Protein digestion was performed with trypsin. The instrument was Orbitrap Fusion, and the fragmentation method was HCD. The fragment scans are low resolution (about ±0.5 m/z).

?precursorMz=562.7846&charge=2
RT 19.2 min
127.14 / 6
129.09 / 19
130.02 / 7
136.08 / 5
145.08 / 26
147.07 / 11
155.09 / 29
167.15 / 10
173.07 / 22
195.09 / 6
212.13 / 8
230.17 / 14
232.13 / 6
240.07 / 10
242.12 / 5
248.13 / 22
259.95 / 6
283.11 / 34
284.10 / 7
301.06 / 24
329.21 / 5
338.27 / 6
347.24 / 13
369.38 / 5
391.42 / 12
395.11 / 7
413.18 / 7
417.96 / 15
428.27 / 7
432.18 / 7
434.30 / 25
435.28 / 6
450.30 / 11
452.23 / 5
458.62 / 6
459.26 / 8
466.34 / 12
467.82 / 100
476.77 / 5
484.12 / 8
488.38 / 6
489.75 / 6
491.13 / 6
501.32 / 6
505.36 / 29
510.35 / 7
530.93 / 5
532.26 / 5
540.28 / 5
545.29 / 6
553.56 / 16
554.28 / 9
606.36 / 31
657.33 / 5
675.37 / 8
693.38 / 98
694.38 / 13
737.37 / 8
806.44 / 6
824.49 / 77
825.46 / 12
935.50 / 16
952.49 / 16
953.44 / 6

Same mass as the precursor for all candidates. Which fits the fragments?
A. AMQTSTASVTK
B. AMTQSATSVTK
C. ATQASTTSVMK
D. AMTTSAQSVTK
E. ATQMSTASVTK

Candidate E: ATQMSTASVTK. In terms of matched b and y ions, the counts are 8 for A, 7 for B, 9 for C, 4 for D and 14 for E.

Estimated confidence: 0.99
Peak assignments:
129.09  y_1-H2O
145.08  a_2
147.07  y_1
155.09  b_2-H2O
173.07  b_2
230.17  y_2-H2O
248.13  y_2
283.11  b_3-H2O
301.06  b_3
329.21  y_3-H2O
347.24  y_3
432.18  b_4
434.30  y_4
435.28  y_4 isotope
467.82  y_9-H2O++
476.77  y_9++
488.38  y_5-NH3
501.32  b_5-H2O
505.36  y_5
606.36  y_6
675.37  y_7-H2O
693.38  y_7
694.38  y_7 isotope
806.44  y_8-H2O
824.49  y_8
825.46  y_8 isotope
935.50  y_9-NH3
952.49  y_9
953.44  y_9 isotope